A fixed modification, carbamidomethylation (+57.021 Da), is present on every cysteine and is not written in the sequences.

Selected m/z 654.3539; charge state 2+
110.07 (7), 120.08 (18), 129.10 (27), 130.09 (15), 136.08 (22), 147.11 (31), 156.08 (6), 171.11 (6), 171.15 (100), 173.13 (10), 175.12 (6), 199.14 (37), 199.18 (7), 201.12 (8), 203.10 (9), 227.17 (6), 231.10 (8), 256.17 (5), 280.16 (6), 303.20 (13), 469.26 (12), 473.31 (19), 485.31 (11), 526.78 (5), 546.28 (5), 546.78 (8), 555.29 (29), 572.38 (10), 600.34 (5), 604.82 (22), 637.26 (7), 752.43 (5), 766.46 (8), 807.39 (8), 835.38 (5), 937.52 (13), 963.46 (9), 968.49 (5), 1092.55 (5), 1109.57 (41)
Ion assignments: imm. H 110.07 | y1-H2O 129.10 | y1-NH3 130.09 | y1 147.11 | internal GL 171.11 | a2 171.15 | b2 199.14 | b3 256.17 | y3 303.20 | y10++ 469.26 | y5 473.31 | y11++ 526.78 | y12-H2O++ 546.28 | y12-NH3++ 546.78 | y12++ 555.29 | y6 572.38 | y13++ 604.82 | y8 766.46 | y10 937.52 | y12-NH3 1092.55 | y12 1109.57
Putative IDs: {"VVGDGNGHVGLGVK": 0.99}
Modifications: none
Calculated monoisotopic mass: 1306.6993 Da
Bonds covered: 9 of 13
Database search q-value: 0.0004
Specificity: one end was not made by the enzyme
Residues whose order the peaks leave open: G5-N6, G7-H8, G10-L11, G12-V13

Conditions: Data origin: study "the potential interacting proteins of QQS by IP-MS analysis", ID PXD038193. The sample comes from Arabidopsis thaliana. The sample: material: anthers; time: flower stage 12-15; genotype: QQS overexpression (35S:QQS-GFP); extract: anti-GFP immunoprecipitation. Enzyme used for proteolysis: trypsin. Spectra were acquired by HCD fragmentation; the instrument was LTQ.